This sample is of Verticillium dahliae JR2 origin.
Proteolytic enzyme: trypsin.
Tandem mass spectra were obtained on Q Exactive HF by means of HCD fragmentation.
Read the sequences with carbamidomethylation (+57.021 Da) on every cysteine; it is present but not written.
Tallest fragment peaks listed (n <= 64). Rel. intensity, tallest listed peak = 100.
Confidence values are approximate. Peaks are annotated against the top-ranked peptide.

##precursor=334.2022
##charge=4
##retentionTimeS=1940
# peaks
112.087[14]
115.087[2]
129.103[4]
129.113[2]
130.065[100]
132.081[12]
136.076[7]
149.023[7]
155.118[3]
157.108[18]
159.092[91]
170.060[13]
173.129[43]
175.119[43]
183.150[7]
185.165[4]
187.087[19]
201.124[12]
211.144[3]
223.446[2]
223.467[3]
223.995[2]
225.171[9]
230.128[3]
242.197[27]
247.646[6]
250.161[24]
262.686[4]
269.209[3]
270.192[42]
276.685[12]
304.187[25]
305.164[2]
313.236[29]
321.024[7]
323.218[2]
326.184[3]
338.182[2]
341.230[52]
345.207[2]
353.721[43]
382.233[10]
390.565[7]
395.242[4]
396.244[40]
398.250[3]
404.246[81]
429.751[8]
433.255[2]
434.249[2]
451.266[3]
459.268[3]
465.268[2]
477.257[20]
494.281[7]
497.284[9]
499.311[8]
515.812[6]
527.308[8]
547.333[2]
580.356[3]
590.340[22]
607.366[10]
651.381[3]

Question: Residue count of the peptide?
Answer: Peptide length = 10 residues.

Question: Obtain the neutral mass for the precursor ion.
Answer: The value is 1332.780 Da, the product of (m/z − 1.00728) and 4.

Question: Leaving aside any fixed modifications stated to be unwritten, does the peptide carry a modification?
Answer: No, none to report.

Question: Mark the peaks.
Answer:
mz,ion
175.12,y1+
494.28,y3+
247.65,y3++
607.37,y4+
304.19,y4++
353.72,y5++
404.25,y6++
497.28,y7++
270.19,b2+
341.23,b3+
527.31,b4+
157.11,y1-H2O+
477.26,y3-NH3+
590.34,y4-NH3+
345.21,y5-NH3++
395.24,y6-H2O++
323.22,b3-H2O+
129.11,a1+
242.20,a2+
313.24,a3+
499.31,a4+
173.13,int. TV-CO
201.12,int. TV
433.26,int. LYR
112.09,imm(R-NH3)
136.08,imm(Y)
159.09,imm(W)

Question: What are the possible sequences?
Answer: RIAWTVLYRR
Certainty: 0.99

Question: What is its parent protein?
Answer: Large ribosomal subunit protein eL24-related N-terminal domain-containing protein (BJF96_g8782, A0AA44WEY4), residues 66 to 75 (not unique: other genes encoding it, 1).

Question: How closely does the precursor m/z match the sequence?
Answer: Calculation gives m/z 334.2017, hence an error of +1.4 ppm.